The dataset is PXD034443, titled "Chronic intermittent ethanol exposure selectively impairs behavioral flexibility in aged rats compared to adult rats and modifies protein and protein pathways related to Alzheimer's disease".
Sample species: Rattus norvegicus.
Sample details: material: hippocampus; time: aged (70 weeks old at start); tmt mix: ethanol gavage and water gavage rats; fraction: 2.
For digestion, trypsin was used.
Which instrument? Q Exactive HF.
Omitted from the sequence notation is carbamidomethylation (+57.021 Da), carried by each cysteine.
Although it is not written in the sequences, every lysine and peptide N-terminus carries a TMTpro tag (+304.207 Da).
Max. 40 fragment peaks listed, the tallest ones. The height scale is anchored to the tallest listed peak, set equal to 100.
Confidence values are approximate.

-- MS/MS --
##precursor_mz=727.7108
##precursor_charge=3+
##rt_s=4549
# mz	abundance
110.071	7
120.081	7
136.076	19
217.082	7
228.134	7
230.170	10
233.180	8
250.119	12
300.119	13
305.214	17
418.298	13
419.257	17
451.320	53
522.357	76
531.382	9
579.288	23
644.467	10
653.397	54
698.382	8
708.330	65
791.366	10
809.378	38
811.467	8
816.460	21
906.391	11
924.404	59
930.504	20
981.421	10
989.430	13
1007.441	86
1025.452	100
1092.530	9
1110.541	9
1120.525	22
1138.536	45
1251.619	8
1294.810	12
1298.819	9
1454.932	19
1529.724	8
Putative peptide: NCETDTLINYMAK
Confidence in the match: almost certain
Alternative assignments: none
PTMs: only the fixed ones
Molecular formula: C81[13C]14H155N19[15N]4O30S2
Calculated mass: 2180.1103 Da
Precursor error: +0.1 ppm
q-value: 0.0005
From protein: SEC24 homolog C, COPII coat complex component (Sec24c, A0A0G2K626)
Taxon: Rattus norvegicus
Fragment annotation:
451.320	y1
522.357	y2
653.397	y3
816.460	y4
930.504	y5
419.257	b1
579.288	b2
708.330	b3
809.378	b4
924.404	b5
1025.452	b6
1138.536	b7
1251.619	b8
791.366	b4-H2O
906.391	b5-H2O
1007.441	b6-H2O
1120.525	b7-H2O
1110.541	a7
217.082	internal-TD
228.134	internal-IN
136.076	immonium Y
305.214	whole tag